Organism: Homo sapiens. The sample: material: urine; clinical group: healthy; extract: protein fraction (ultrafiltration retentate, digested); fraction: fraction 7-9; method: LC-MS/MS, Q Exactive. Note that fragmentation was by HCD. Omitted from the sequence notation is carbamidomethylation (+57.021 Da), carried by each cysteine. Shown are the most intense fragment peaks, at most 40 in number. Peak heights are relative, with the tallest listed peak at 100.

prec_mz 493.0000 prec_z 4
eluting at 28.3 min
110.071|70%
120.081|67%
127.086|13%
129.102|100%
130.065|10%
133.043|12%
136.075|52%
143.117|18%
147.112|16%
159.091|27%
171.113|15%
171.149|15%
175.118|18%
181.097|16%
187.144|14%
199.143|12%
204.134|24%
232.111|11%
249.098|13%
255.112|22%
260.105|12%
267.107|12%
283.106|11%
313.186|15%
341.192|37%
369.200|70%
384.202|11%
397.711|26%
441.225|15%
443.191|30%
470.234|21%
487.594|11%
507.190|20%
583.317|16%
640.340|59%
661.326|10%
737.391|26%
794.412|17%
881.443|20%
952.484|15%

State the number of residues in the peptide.
Residues: 19.

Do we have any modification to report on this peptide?
Reportable modification: yes; oxidation on M1.

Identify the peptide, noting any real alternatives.
M(ox)PFDPSKVVASGPGLEHGK
Probability: 0.99

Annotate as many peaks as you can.
147.112 y1, 204.134 y2, 341.192 y3, 470.234 y4, 583.317 y5, 640.340 y6, 737.391 y7, 369.200 y7++, 794.412 y8, 397.711 y8++, 881.443 y9, 441.225 y9++, 952.484 y10, 507.190 b4, 129.102 y1-H2O, 181.097 b2-CH4SO, 443.191 b4-CH4SO, 143.117 int. VA-CO, 171.113 int. VA, 171.149 int. VV-CO, 199.143 int. VV, 249.098 int. EH-H2O, 267.107 int. EH, 313.186 int. PSK, 110.071 immonium H, 120.081 immonium F

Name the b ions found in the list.
b4.

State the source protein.
Filamin-B (FLNB, O75369), residues 1129 to 1147.

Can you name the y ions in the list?
y1, y2, y3, y4, y5, y6, y7, y8, y9 and y10.

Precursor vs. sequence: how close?
Taking 493.0017 as the calculated m/z, the error equals -3.3 ppm.